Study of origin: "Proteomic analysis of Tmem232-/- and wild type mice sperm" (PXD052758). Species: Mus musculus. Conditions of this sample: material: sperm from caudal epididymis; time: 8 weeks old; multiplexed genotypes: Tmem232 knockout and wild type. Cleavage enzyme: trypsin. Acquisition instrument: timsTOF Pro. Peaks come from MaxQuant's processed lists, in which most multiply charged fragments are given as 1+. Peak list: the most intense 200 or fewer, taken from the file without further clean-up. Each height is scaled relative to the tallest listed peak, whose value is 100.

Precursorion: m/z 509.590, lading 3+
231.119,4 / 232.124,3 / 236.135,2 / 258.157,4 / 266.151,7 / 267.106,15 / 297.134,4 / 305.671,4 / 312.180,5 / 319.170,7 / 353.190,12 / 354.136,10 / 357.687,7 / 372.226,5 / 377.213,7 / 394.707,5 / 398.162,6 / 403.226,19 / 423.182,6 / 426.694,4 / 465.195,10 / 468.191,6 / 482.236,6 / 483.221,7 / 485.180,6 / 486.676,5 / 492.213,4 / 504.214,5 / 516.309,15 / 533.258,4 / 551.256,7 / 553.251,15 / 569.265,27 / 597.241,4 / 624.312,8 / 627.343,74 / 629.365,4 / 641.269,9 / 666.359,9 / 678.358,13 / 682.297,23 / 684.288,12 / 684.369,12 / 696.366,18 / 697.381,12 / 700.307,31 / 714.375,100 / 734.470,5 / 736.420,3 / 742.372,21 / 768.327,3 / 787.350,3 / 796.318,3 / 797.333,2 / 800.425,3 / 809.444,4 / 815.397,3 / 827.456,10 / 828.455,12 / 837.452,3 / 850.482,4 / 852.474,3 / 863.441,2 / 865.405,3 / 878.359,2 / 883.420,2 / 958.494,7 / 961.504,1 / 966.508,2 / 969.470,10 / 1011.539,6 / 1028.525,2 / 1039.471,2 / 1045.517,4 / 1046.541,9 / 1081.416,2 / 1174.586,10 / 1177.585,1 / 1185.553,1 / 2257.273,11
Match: SKHESMISE(-18.01)LEVR (prob. 0.75); else SKHESMIS(-18.01)ELEVR (prob. 0.15)
Neutral mass: 1525.748 Da
Matched peaks, taking the likeliest candidate: 267.106 internal-HE, 353.190 b3+, 354.136 internal-HES, 357.687 y6++, 403.226 y3+, 482.236 b4+, 485.180 internal-HESM, 516.309 y4+, 551.256 b5-H2O+, 569.265 b5+, 627.343 y5+, 682.297 b6-H2O+, 696.366 y6-H2O+, 700.307 b6+, 714.375 y6+, 809.444 y7-H2O+, 827.456 y7+, 958.494 y8+, 1045.517 y9+, 1174.586 y10+